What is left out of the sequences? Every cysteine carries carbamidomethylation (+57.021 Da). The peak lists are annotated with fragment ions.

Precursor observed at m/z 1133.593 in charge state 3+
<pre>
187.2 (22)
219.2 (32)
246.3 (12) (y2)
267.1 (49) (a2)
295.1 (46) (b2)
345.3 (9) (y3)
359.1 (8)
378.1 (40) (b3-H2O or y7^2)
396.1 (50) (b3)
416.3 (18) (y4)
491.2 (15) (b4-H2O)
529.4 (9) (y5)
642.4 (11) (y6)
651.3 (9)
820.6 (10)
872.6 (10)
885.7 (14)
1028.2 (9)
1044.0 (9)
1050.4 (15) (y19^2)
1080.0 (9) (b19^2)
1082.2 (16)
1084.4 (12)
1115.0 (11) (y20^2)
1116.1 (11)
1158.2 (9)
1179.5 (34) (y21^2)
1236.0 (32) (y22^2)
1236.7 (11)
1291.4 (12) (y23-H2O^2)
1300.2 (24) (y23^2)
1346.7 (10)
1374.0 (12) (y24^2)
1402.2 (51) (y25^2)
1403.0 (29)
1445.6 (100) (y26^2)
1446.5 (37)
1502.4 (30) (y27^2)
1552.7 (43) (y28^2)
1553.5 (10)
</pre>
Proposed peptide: YMTISGFQIEETIDRETSGN(deam)LEQLLLAVVK
P(correct): 0.45
Other contenders: YMTISGFQIEETIDRETSGNLEQ(deam)LLLAVVK - 0.30; other - 0.25
The site of the modification is ambiguous.
Observed mass: 3397.757 Da

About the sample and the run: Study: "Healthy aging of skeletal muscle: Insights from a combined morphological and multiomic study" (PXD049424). Species: Homo sapiens. Sample details: material: skeletal muscle biopsy; clinical group: healthy (no neuromuscular disorder); extract: whole tissue protein lysate, tryptic digest. The peptides come from proteins digested with trypsin. Recorded with HCD fragmentation (instrument: Orbitrap Fusion Lumos). Fragments were measured at unit resolution, so match them within 0.5 m/z.